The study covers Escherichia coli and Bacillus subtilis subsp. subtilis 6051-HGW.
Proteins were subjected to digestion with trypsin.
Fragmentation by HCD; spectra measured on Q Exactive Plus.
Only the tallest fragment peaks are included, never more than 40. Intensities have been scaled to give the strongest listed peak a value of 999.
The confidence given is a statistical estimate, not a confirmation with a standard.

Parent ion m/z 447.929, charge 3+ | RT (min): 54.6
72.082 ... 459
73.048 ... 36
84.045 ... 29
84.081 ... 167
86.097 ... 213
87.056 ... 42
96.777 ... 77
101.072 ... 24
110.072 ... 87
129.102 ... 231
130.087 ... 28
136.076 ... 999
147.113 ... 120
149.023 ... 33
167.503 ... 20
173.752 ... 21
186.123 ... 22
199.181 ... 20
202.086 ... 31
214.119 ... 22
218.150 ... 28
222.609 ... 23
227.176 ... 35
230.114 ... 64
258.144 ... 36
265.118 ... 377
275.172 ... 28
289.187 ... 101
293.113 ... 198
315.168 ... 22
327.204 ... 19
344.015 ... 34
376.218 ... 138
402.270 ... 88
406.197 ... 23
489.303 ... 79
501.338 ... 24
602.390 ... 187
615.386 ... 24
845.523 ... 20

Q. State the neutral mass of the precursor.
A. It comes to 1340.765 Da, via (m/z − 1.00728) × 3.

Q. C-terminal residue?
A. Lysine, written K.

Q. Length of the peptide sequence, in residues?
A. 13 amino acid residues.

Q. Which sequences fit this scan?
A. VKEVDGVNVLAAK, probability 99%

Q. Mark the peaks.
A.
72.082  V immonium
129.102  y1-H2O
86.097  L/I immonium
84.081  K-NH3 immonium
147.113  y1
289.187  y3
402.270  y4
87.056  N immonium
84.045  E-H2O immonium
130.087  y1-NH3
218.150  y2
615.386  y6
501.338  y5
327.204  internal-NVL
Probably co-isolated: YELLTQK, 2+, precursor 447.75. Ions: y2 275.172, b2 293.113, y3 376.218, b3 406.197, y4 489.303, y5 602.390